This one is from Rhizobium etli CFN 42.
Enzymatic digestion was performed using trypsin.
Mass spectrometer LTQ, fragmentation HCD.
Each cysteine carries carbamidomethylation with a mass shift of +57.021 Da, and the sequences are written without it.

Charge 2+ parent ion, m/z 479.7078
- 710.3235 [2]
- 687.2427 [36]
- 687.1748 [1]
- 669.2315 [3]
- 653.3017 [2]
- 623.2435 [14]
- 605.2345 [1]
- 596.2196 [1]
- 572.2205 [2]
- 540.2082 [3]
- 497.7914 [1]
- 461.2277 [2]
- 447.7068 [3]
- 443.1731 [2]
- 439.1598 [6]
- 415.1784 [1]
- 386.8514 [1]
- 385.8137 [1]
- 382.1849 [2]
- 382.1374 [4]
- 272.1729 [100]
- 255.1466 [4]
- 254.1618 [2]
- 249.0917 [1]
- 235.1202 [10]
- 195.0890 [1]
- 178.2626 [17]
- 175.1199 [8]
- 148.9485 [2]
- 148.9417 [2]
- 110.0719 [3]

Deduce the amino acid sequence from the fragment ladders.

The precursor sits at m/z 479.7078 with charge 2+, so the neutral mass is 957.401 Da.

y ladder, starting at 19.018 for water plus a proton, read from the C-terminus:
y1 175.1199: +156.1021 = R
y2 272.1729: +97.0530 = P
y(n) 653.3017: +381.1288 = a stretch of undetermined residues
y(n) 710.3235: +57.0218 = G
Step from the final y ion to the whole peptide (MH+): 248.08 = tentatively M(+15.99) + T, order unknown

Series: b; read from: N-terminus; start: a proton (1.007):
b2 249.0917: +248.0844 = tentatively M(+15.99) + T, order unknown
b4 443.1731: +194.0814 = tentatively G + H, order unknown
b5 572.2205: +129.0474 = E
b6 687.2427: +115.0222 = D
From: last b ion; to: whole peptide (MH+ - H2O); difference: 253.16 = tentatively P + R, order unknown

From b 443.1731, y 653.3017 and the neutral mass: 137.06 = H

Combined: <gap 248.0844>GHEDPR. These steps give only the mass of each gap.

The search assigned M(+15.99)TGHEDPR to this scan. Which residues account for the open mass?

Gap 248.0844 -> M(+15.99)T (248.083)
Calculated mass 957.397 Da; observed 957.401 Da.

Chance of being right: 0.99
Fragment assignments: H immonium 110.07, y1 175.12, int GH 195.09, b2 249.09, y2-H2O 254.16, y2-NH3 255.15, y2 272.17, int HED 382.14, a4 415.18, int GHED 439.16, b4 443.17, prec-CH4SO 2+ 447.71, b5 572.22, b6-CH4SO 623.24, y5 653.30, b6-H2O 669.23, b6 687.24, y6 710.32